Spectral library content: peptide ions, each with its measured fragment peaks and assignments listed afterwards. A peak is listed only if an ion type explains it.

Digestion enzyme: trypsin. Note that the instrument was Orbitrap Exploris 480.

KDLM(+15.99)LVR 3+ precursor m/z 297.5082
```text
{158.092, 11} y_1-NH3+
{175.119, 80} y_1+
{226.118, 9} b_2-H2O+
{227.103, 10} b_2-NH3+
{244.128, 12} b_2+
{274.187, 100} y_2+
{339.203, 9} b_3-H2O+
{340.188, 13} b_3-NH3+
{357.213, 65} b_3+
{387.272, 82} y_3+
{440.249, 14} b_4-CH4SO+
{698.418, 92} y_6-CH4SO+
```
Confidence: 99%

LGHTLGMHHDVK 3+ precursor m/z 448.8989
```text
{129.102, 99} y_1-H2O+
{130.086, 60} y_1-NH3+
{143.118, 10} a_2+
{147.113, 100} y_1+
{171.113, 8} b_2+
{228.170, 11} y_2-H2O+
{246.181, 99} y_2+
{249.636, 10} y_4++
{272.161, 6} internal TLG
{278.125, 6} internal GHT-H2O
{290.161, 11} b_6++
{296.136, 16} internal GHT
{308.171, 23} b_3+
{318.167, 7} y_5++
{326.127, 6} internal GMH
{352.161, 8} internal HDV
{361.208, 11} y_3+
{390.152, 17} internal HHD
{391.212, 11} b_4-H2O+
{409.221, 10} b_4+
{412.200, 6} y_7++
{480.260, 4} y_4-H2O+
{498.266, 25} y_4+
{519.268, 11} y_9++
{521.195, 6} internal MHHD
{579.320, 7} b_6+
{635.330, 15} y_5+
{710.367, 8} b_7+
{819.426, 12} a_8+
{823.381, 26} y_7+
{847.430, 9} b_8+
{1081.500, 28} b_10-H2O+
{1099.505, 31} b_10+
{1174.584, 35} y_10+
{1213.588, 24} y_11-H2O+
```
Confidence: 99%

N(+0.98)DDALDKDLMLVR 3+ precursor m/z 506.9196
```text
{157.134, 13} internal AL-CO
{175.119, 37} y_1+
{185.129, 6} internal AL
{187.072, 9} internal DA
{201.123, 84} internal LD-CO
{203.064, 45} a_2+
{229.118, 13} internal LD
{231.061, 60} b_2+
{244.128, 16} internal DK
{257.161, 8} y_2-NH3+
{259.660, 4} y_4++
{274.187, 27} y_2+
{300.156, 5} internal DAL
{302.099, 5} internal DDA
{328.078, 7} b_3-H2O+
{346.088, 35} b_3+
{359.153, 6} internal DKD
{387.271, 71} y_3+
{399.111, 5} b_4-H2O+
{415.182, 3} internal DDAL
{417.125, 10} b_4+
{429.250, 7} y_7-NH3++
{472.239, 12} internal LDKD
{486.271, 3} y_8-H2O++
{518.312, 75} y_4+
{631.396, 41} y_5+
{636.337, 4} y_11-NH3++
{746.422, 97} y_6+
{874.515, 55} y_7+
{888.355, 29} b_8+
{989.536, 100} y_8+
{1102.631, 50} y_9+
{1173.668, 47} y_10+
{1288.689, 53} y_11+
```
Confidence: 98%

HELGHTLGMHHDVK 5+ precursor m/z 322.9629
```text
{129.102, 62} y_1-H2O+
{130.086, 55} y_1-NH3+
{147.113, 70} y_1+
{167.093, 8} internal GH-CO
{187.144, 27} internal TL-CO
{189.070, 5} internal GM
{195.088, 24} internal GH
{215.140, 7} internal TL
{228.171, 10} y_2-H2O+
{239.114, 22} a_2+
{246.181, 91} y_2+
{249.097, 8} b_2-H2O+
{249.637, 9} y_4++
{253.093, 17} internal HD
{267.109, 58} b_2+
{269.107, 7} internal MH
{275.125, 21} internal HH
{329.160, 21} b_6-H2O++
{352.161, 7} internal HDV
{361.210, 8} y_3+
{380.192, 6} b_3+
{385.696, 6} b_7-H2O++
{390.151, 25} internal HHD
{412.200, 21} y_7++
{414.214, 16} b_8-H2O++
{437.213, 17} b_4+
{468.741, 11} y_8++
{489.223, 7} internal HHDV
{498.266, 24} y_4+
{635.326, 65} y_5+
{647.329, 10} a_6+
{675.321, 81} b_6+
{845.426, 90} b_8+
{1231.600, 15} y_11+
{1610.775, 100} prec+
```
Confidence: 99%